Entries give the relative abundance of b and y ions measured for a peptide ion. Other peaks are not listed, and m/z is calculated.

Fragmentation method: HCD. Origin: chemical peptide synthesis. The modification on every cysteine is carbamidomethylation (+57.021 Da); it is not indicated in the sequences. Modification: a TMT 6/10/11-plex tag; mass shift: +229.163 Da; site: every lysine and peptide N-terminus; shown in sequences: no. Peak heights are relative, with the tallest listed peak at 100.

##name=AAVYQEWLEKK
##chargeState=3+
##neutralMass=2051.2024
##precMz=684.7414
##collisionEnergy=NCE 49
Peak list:
pic 372.244 / 100 "b2"
pic 471.313 / 74 "b3"
pic 301.207 / 63 "b1"
pic 376.276 / 28 "y1"
pic 634.376 / 28 "b4"
pic 891.477 / 18 "b6"
pic 762.435 / 17 "b5"
pic 733.534 / 9 "y2"
pic 367.270 / 6 "y2²⁺"
pic 862.576 / 5 "y3"
pic 975.660 / 4 "y4"
pic 1077.557 / 3 "b7"
pic 581.373 / 2 "y5²⁺"
pic 1161.740 / 2 "y5"

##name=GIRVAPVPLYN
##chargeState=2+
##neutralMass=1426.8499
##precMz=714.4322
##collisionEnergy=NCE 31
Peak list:
pic 566.874 / 100 "b9²⁺"
pic 922.604 / 84 "b7"
pic 648.406 / 79 "b10²⁺"
pic 510.332 / 51 "b8²⁺"
pic 506.261 / 48 "y4"
pic 296.124 / 42 "y2"
pic 1132.740 / 38 "b9"
pic 461.805 / 29 "b7²⁺"
pic 133.061 / 12 "y1"
pic 726.482 / 11 "b5"
pic 363.745 / 6 "b5²⁺"
pic 412.271 / 5 "b6²⁺"
pic 702.382 / 4 "y6"
pic 556.377 / 3 "b3"
pic 655.445 / 3 "b4"
pic 1295.804 / 3 "b10"
pic 400.276 / 2 "b2"
pic 409.208 / 2 "y3"
pic 823.535 / 2 "b6"
pic 773.419 / 1 "y7"
pic 1019.656 / 1 "b8"
pic 1028.589 / 1 "y9"
pic 1141.673 / 1 "y10"

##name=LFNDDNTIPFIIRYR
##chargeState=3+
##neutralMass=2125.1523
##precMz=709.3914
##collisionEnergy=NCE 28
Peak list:
pic 964.573 / 100 "y7"
pic 482.790 / 78 "y7²⁺"
pic 834.419 / 58 "b5"
pic 646.877 / 57 "y10²⁺"
pic 1049.510 / 54 "b7"
pic 704.391 / 43 "y11²⁺"
pic 719.393 / 32 "b4"
pic 343.254 / 19 "b1"
pic 1162.594 / 18 "b8"
pic 892.460 / 17 "y14²⁺"
pic 175.119 / 16 "y1"
pic 490.323 / 13 "b2"
pic 604.366 / 12 "b3"
pic 976.528 / 11 "b14²⁺"
pic 539.332 / 9 "y8²⁺"
pic 867.520 / 8 "y6"
pic 894.996 / 8 "b13²⁺"
pic 338.182 / 6 "y2"
pic 607.367 / 6 "y4"
pic 818.926 / 5 "y13²⁺"
pic 589.856 / 4 "y9²⁺"
pic 1077.657 / 4 "y8"
pic 360.729 / 2 "y5²⁺"
pic 494.283 / 2 "y3"
pic 761.904 / 2 "y12²⁺"
pic 304.187 / 1 "y4²⁺"
pic 434.264 / 1 "y6²⁺"

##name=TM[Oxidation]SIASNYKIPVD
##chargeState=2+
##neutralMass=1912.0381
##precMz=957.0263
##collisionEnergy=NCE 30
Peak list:
pic 792.447 / 100 "b10²⁺"
pic 735.905 / 50 "b9²⁺"
pic 890.508 / 22 "b12²⁺"
pic 330.166 / 11 "y3"
pic 678.369 / 6 "b4"
pic 331.218 / 5 "b1"
pic 1235.683 / 5 "y9"
pic 800.508 / 4 "y5"
pic 1164.646 / 4 "y8"
pic 443.250 / 3 "y4"
pic 478.253 / 3 "b2"
pic 565.285 / 3 "b3"
pic 749.406 / 3 "b5"
pic 963.571 / 3 "y6"
pic 836.439 / 2 "b6"
pic 840.973 / 2 "b11²⁺"
pic 950.481 / 2 "b7"
pic 1077.614 / 2 "y7"
pic 1113.545 / 2 "b8"
pic 1470.803 / 2 "b9"
pic 1583.887 / 2 "b10"
pic 1348.767 / 1 "y10"
pic 1435.799 / 1 "y11"

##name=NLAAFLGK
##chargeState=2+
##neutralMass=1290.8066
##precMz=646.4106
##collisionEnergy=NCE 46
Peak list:
pic 344.213 / 100 "b1"
pic 528.334 / 60 "b3"
pic 457.297 / 53 "b2"
pic 599.371 / 46 "b4"
pic 433.297 / 34 "y2"
pic 546.381 / 18 "y3"
pic 746.440 / 15 "b5"
pic 376.276 / 14 "y1"
pic 693.450 / 11 "y4"
pic 764.487 / 8 "y5"
pic 835.524 / 5 "y6"
pic 859.524 / 3 "b6"
pic 948.608 / 2 "y7"

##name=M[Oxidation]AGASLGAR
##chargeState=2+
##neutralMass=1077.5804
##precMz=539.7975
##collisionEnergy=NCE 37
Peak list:
pic 175.119 / 100 "y1"
pic 702.389 / 94 "y8"
pic 631.352 / 36 "y7"
pic 377.206 / 18 "b1"
pic 663.333 / 16 "b5"
pic 833.439 / 16 "b7"
pic 576.301 / 11 "b4"
pic 303.178 / 10 "y3"
pic 776.417 / 10 "b6"
pic 574.331 / 9 "y6"
pic 904.476 / 9 "b8"
pic 416.262 / 8 "y4"
pic 503.294 / 8 "y5"
pic 246.156 / 4 "y2"

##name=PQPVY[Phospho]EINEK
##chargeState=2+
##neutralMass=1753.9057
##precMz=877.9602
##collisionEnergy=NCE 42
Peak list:
pic 455.282 / 100 "b2"
pic 376.276 / 56 "y1"
pic 619.361 / 32 "y3"
pic 505.318 / 21 "y2"
pic 651.403 / 16 "b4"
pic 732.445 / 12 "y4"
pic 552.334 / 8 "b3"
pic 1023.475 / 8 "b6"
pic 1300.639 / 8 "y8"
pic 327.223 / 6 "b1"
pic 861.488 / 6 "y5"
pic 894.432 / 6 "b5"
pic 1104.518 / 5 "y6"
pic 1136.559 / 2 "b7"
pic 1250.602 / 2 "b8"

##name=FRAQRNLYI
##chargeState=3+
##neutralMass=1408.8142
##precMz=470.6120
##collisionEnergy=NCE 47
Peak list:
pic 366.721 / 100 "b4²⁺"
pic 377.239 / 74 "b1"
pic 267.173 / 68 "b2²⁺"
pic 732.435 / 63 "b4"
pic 132.102 / 58 "y1"
pic 295.165 / 53 "y2"
pic 444.772 / 32 "b5²⁺"
pic 604.377 / 32 "b3"
pic 302.692 / 26 "b3²⁺"
pic 877.489 / 26 "y7"

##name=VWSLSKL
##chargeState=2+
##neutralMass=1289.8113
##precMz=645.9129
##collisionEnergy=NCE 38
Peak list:
pic 329.239 / 100 "b1"
pic 962.587 / 56 "y6"
pic 576.392 / 33 "y3"
pic 776.508 / 31 "y5"
pic 515.318 / 29 "b2"
pic 602.350 / 27 "b3"
pic 580.366 / 18 "b6²⁺"
pic 689.476 / 18 "y4"
pic 489.360 / 15 "y2"
pic 715.434 / 15 "b4"
pic 802.466 / 10 "b5"
pic 132.102 / 2 "y1"